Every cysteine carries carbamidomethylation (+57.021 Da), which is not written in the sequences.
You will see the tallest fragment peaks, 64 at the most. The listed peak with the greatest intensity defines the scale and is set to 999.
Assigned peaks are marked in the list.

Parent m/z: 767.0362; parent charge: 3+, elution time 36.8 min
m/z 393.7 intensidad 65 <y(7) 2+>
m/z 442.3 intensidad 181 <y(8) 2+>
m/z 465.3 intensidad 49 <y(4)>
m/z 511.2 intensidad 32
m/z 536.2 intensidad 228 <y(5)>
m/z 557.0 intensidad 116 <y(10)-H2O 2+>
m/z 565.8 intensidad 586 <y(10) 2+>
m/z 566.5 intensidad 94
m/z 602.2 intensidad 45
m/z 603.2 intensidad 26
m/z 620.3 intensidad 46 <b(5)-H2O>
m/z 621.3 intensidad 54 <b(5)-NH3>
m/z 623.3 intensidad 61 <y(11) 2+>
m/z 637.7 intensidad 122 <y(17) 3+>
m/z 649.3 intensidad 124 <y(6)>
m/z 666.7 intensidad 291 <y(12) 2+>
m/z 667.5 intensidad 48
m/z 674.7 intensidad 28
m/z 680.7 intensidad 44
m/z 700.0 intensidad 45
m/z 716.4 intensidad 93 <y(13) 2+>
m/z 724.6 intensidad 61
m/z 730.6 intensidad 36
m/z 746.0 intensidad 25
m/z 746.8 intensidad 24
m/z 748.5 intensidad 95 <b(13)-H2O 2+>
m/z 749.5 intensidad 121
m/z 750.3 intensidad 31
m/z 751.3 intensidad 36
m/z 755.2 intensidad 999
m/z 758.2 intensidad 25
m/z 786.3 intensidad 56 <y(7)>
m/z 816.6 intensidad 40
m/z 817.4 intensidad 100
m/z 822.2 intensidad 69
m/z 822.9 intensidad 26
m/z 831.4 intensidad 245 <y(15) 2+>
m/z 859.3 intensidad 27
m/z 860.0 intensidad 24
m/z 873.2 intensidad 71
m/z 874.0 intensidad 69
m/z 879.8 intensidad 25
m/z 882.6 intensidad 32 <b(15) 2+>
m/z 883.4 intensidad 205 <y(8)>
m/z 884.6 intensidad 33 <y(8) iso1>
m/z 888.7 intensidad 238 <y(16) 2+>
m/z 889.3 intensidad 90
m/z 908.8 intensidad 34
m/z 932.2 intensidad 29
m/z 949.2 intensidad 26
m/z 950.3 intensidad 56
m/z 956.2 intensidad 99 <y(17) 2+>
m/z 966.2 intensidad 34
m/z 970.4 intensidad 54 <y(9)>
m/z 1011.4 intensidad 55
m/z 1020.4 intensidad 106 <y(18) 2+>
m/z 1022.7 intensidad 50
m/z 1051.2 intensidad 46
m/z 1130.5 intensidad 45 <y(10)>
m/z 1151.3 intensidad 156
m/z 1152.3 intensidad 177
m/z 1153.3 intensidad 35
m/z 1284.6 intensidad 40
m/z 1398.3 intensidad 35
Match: QMEK[Label:13C(6)]DETVSDCSPHIANIGR[Label:13C(6)]
Confidence in the match: 0.99
Lower-ranked matches: none found
Monoisotopic mass: 2298.0771 Da | Precursor mass error: +4.2 ppm | Matched intensity: 52% | Cleavages seen: 14 of 19 | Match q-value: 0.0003 | Protein: F-actin-capping protein subunit beta (Capzb, P47757) | Protein positions: 196-215 | Measured neutral mass: 2298.087 Da | Order taken from the database: Q1-M2, E6-T7, N17-R20

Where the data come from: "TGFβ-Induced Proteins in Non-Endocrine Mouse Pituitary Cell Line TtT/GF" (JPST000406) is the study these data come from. Organism of origin: Mus musculus. Conditions of this sample: strain: TtT/GF; material: cultured cells; silac mix: vehicle (light) and SB431542 TGFβ receptor I inhibitor (heavy); fraction: fraction 5. Proteins were digested with trypsin. Which instrument? LTQ Orbitrap. Fragment m/z values are accurate only to about 0.5.